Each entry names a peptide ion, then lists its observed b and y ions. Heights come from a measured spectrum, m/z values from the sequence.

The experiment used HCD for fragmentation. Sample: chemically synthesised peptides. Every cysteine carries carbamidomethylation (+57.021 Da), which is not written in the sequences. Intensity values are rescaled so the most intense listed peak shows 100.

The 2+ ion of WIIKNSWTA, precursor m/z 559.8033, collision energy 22
> mz:819.436 | y:100 | annotation:y7
> mz:300.171 | y:56 | annotation:b2
> mz:515.279 | y:55 | annotation:b8 2+
> mz:191.103 | y:44 | annotation:y2
> mz:928.504 | y:44 | annotation:b7
> mz:706.352 | y:19 | annotation:y6
> mz:464.756 | y:14 | annotation:b7 2+
> mz:932.520 | y:12 | annotation:y8
> mz:413.255 | y:9 | annotation:b3
> mz:742.425 | y:5 | annotation:b6
> mz:1029.552 | y:4 | annotation:b8
> mz:377.182 | y:2 | annotation:y3
> mz:541.350 | y:2 | annotation:b4
> mz:578.257 | y:2 | annotation:y5
> mz:655.393 | y:2 | annotation:b5
> mz:466.764 | y:1 | annotation:y8 2+

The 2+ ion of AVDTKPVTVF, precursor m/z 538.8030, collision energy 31
> mz:166.086 | y:100 | annotation:y1
> mz:812.451 | y:52 | annotation:b8
> mz:906.493 | y:50 | annotation:y8
> mz:171.113 | y:46 | annotation:b2
> mz:562.324 | y:24 | annotation:y5
> mz:265.155 | y:22 | annotation:y2
> mz:911.520 | y:20 | annotation:b9
> mz:387.187 | y:17 | annotation:b4
> mz:791.466 | y:14 | annotation:y7
> mz:286.140 | y:10 | annotation:b3
> mz:515.282 | y:10 | annotation:b5
> mz:711.404 | y:10 | annotation:b7
> mz:690.419 | y:8 | annotation:y6
> mz:406.729 | y:4 | annotation:b8 2+
> mz:366.202 | y:3 | annotation:y3

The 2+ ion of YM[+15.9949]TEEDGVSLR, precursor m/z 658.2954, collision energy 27
> mz:1005.485 | y:100 | annotation:y9
> mz:311.106 | y:46 | annotation:b2
> mz:646.352 | y:35 | annotation:y6
> mz:775.394 | y:33 | annotation:y7
> mz:904.437 | y:23 | annotation:y8
> mz:531.325 | y:22 | annotation:y5
> mz:375.235 | y:10 | annotation:y3
> mz:412.154 | y:10 | annotation:b3
> mz:576.764 | y:8 | annotation:y10 2+
> mz:175.119 | y:6 | annotation:y1
> mz:541.196 | y:4 | annotation:b4
> mz:288.203 | y:3 | annotation:y2
> mz:474.303 | y:3 | annotation:y4
> mz:1152.520 | y:3 | annotation:y10
> mz:670.239 | y:2 | annotation:b5